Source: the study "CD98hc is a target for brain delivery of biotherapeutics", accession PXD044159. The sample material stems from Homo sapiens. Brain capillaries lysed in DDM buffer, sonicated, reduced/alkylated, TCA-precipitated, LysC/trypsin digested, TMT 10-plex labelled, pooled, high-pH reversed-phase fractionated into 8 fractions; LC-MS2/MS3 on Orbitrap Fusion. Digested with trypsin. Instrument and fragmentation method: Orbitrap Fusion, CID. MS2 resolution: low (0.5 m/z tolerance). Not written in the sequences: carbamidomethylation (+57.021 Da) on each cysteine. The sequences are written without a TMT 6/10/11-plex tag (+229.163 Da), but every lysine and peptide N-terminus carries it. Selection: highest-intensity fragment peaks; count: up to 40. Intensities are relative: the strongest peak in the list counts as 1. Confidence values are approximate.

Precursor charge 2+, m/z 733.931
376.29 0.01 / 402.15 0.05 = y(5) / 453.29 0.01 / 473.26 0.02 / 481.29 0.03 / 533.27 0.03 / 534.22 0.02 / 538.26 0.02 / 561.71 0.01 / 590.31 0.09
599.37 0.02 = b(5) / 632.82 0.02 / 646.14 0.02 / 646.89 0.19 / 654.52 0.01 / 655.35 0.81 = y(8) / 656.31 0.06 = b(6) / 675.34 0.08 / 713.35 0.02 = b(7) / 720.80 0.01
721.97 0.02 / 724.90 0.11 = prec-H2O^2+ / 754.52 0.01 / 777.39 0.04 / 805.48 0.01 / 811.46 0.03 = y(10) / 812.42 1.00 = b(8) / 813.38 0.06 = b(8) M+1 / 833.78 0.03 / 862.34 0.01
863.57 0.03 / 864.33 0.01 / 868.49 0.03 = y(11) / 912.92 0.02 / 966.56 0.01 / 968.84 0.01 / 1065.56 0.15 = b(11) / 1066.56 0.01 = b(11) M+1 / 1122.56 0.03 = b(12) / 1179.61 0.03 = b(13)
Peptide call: AGAGLGGVPGVGGLGV (confidence 99%)
Formula: C62[13C]4H112N17[15N]O19
Monoisotopic mass: 1465.8456 Da
Bonds covered: 7 of 15
From protein: Elastin (ELN, P15502)
Protein positions: 108-123
Residues whose order the peaks leave open: A1-L5, P9-V11, L14-V16